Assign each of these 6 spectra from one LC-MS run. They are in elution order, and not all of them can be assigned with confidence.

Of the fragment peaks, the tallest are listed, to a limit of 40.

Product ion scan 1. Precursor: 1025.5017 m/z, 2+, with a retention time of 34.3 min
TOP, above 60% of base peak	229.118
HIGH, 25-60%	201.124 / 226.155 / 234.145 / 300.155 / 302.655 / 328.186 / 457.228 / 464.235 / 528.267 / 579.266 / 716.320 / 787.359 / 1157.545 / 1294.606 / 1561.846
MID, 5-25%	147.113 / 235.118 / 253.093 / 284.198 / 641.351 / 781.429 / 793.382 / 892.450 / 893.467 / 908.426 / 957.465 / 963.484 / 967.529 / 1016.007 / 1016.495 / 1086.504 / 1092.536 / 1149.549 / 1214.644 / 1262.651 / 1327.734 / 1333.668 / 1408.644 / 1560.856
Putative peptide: not identified
Neutral mass: 2048.989 Da

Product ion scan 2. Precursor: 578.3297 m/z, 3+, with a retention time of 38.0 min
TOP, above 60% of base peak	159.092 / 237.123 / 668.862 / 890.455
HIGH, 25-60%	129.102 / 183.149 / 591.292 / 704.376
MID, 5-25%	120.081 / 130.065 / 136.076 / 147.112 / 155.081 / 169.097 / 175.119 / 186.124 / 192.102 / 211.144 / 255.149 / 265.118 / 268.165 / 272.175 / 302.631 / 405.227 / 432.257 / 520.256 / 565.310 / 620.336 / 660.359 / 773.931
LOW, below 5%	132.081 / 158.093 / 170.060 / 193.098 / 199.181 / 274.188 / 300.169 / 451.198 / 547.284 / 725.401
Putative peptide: unassigned
Neutral mass: 1731.967 Da

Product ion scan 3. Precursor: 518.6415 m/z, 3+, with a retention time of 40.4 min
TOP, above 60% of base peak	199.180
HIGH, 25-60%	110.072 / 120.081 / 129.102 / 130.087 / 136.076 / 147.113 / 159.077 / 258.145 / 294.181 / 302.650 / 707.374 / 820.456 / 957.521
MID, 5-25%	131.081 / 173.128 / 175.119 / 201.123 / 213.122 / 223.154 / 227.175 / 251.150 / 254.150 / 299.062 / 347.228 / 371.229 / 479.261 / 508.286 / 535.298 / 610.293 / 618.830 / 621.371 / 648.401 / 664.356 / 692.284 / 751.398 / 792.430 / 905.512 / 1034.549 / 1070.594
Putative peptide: ILSAVLHLGNLEFK
Confidence: 0.98
Molecular formula: C73H120N18O19 | Theoretical neutral mass: 1552.8977 Da | Backbone bonds with an ion: 7 of 13 | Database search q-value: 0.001 | Species: Echinococcus multilocularis | Neutral mass: 1552.903 Da | Order not shown by the fragments: S3-V5, G9-E12
Peak annotations: y1 (147.113); y2 (294.181); y6 (707.374); y7 (820.456); y8 (957.521); y8++ (479.261); y9 (1070.594); b2 (227.175); y1-H2O (129.102); y1-NH3 (130.087); a2 (199.180); internal-SA-CO (131.081); internal-SA (159.077); internal-LS-CO (173.128); internal-LS (201.123); internal-LH-CO (223.154); internal-LH (251.150); internal-SAV (258.145); internal-LSAV (371.229); immonium H (110.072); immonium F (120.081)

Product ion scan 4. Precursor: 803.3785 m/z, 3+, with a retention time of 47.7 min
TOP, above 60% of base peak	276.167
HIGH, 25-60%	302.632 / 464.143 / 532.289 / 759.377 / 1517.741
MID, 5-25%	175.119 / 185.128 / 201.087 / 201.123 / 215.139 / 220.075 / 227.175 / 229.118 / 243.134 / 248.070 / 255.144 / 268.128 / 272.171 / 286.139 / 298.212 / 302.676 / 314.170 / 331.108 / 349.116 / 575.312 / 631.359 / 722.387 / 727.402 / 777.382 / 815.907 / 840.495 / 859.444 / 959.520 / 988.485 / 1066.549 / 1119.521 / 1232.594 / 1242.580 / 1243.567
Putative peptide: no peptide assigned
Neutral mass: 2407.114 Da

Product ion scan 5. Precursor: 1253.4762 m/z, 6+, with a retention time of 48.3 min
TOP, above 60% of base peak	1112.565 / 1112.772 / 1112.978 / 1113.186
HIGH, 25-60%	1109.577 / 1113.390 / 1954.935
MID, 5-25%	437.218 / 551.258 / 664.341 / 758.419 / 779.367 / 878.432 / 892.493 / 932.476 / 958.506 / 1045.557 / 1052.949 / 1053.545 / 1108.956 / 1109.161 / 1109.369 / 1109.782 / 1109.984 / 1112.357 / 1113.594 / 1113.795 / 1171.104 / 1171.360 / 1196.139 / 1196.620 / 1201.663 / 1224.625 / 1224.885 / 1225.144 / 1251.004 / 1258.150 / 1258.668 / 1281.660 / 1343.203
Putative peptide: no peptide assigned
Neutral mass: 7514.814 Da

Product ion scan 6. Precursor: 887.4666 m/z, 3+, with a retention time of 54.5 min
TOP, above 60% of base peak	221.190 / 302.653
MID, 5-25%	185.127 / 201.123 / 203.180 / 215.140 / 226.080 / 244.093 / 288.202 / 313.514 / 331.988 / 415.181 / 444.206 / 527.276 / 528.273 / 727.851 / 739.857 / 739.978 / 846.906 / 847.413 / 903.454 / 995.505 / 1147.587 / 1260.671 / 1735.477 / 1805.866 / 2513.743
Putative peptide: unassigned
Neutral mass: 2659.378 Da

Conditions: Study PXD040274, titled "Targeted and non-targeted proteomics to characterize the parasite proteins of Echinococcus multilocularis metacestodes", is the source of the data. The sample is from Echinococcus multilocularis. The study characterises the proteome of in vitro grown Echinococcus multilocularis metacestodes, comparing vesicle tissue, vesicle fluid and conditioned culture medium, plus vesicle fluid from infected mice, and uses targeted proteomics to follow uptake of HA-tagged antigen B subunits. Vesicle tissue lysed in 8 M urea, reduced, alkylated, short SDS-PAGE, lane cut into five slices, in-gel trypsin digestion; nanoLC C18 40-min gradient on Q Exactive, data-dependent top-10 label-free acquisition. For digestion, trypsin was used. How were the ions fragmented? By HCD.